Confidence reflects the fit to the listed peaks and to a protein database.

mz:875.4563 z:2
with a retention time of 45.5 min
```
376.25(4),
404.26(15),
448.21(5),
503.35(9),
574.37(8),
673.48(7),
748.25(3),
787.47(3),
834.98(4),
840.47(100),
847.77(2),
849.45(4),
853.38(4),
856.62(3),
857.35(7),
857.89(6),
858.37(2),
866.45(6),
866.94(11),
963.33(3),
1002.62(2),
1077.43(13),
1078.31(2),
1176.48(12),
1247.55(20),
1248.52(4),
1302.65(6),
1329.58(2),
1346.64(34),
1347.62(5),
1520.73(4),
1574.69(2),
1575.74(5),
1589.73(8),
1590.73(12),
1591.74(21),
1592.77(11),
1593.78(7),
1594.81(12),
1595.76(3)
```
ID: [TMTpro]-VVAVNNTGNESGER
Match probability: 0.99
Calculated monoisotopic mass: 1748.8978 Da; Precursor mass error: +0.2 ppm; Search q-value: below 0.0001; From protein: Serine protease (KY5_5120, A0A291QF06); Taxon: Streptomyces formicae; Observed mass: 1748.898 Da; Order not fixed by the main ion series: G8-E10, S11-E13
Peak labels:
```
376.25(4) "a1+",
404.26(15) "b1+",
448.21(5) "y4+",
503.35(9) "b2+",
574.37(8) "b3+",
673.48(7) "b4+",
748.25(3) "y7+",
787.47(3) "b5+",
834.98(4) "unknown",
840.47(100) "unknown",
847.77(2) "unknown",
849.45(4) "y8+",
853.38(4) "unknown",
856.62(3) "unknown",
857.35(7) "unknown",
857.89(6) "unknown",
858.37(2) "unknown",
866.45(6) "precursor-H2O++",
866.94(11) "unknown",
963.33(3) "y9+",
1002.62(2) "b7+",
1077.43(13) "y10+",
1078.31(2) "y10+ M+1",
1176.48(12) "y11+",
1247.55(20) "y12+",
1248.52(4) "y12+ M+1",
1302.65(6) "b10+",
1329.58(2) "y13-NH3+",
1346.64(34) "y13+",
1347.62(5) "y13+ M+1",
1520.73(4) "unknown",
1574.69(2) "unknown",
1575.74(5) "b13+",
1589.73(8) "unknown",
1590.73(12) "unknown",
1591.74(21) "unknown",
1592.77(11) "unknown",
1593.78(7) "unknown",
1594.81(12) "unknown",
1595.76(3) "unknown"
```

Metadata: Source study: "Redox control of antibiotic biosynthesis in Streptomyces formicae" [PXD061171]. Species: Streptomyces formicae. The sample: material: whole-cell biomass; medium: SFM agar; time: 5 days growth. The protease here was trypsin. Fragmentation: CID; instrument: Orbitrap Eclipse. The fragment scans are low resolution (about ±0.5 m/z).